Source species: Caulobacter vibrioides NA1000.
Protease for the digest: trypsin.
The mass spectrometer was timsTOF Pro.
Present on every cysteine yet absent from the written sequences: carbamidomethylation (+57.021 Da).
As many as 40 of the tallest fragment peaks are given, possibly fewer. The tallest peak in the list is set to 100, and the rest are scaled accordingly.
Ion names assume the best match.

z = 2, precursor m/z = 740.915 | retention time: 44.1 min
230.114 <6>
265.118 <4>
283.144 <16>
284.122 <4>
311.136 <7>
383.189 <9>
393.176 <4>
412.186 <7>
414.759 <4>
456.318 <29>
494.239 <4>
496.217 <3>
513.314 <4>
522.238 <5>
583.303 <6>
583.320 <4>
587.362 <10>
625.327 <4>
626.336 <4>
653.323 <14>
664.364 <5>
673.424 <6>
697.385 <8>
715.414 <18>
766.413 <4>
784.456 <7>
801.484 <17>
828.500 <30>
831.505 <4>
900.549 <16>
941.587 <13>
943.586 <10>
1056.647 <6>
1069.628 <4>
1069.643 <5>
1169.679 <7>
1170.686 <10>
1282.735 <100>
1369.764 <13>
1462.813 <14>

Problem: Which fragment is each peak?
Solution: y4 at 456.318; y5 +M at 587.362; y6 +Q at 715.414; y7 +L at 828.500; y7 2+ at 414.759; y8 +I at 941.587; y9 +Q at 1069.643; y10 +T at 1170.686; b2 +FY at 311.136; b3 +T at 412.186; b5 +QI at 653.323; b6 +L at 766.413; b4-H2O at 522.238; a2 at 283.144; internal-YTQ at 393.176

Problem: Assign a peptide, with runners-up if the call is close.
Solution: FYTQILQMPLVK (0.99)